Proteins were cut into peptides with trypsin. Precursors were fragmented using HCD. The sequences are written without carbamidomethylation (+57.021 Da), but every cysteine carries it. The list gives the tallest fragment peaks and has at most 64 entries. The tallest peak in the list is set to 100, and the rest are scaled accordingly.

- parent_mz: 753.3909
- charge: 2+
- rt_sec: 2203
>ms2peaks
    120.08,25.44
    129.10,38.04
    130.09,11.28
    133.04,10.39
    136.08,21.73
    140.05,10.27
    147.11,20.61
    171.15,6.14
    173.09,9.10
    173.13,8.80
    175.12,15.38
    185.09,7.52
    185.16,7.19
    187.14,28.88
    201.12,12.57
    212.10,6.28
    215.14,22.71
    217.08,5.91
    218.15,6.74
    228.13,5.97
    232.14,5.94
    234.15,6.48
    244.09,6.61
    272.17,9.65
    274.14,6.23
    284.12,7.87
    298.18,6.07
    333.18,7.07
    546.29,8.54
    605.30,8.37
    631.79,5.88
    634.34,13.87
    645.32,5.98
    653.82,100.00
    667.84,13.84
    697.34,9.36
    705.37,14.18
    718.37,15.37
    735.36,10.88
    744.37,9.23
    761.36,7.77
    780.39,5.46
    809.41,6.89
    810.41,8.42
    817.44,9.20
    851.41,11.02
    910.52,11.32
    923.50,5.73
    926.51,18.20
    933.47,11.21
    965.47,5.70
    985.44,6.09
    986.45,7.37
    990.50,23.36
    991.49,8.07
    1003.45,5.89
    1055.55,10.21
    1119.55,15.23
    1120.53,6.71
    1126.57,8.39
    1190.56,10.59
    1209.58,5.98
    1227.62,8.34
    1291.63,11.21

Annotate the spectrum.
175.12: y1 +R
634.34: y5
705.37: y6 +A
933.47: y8 +DL
990.50: y9 +G
1119.55: y10 +E
1291.63: y12 +TA
215.14: b2 +TL
926.51: y9-CH4SO
1055.55: y10-CH4SO
1227.62: y12-CH4SO
298.18: b3-H2O
187.14: a2

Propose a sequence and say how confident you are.
TLTAEGDLAAQIM[Oxidation]R
Posterior probability: 0.90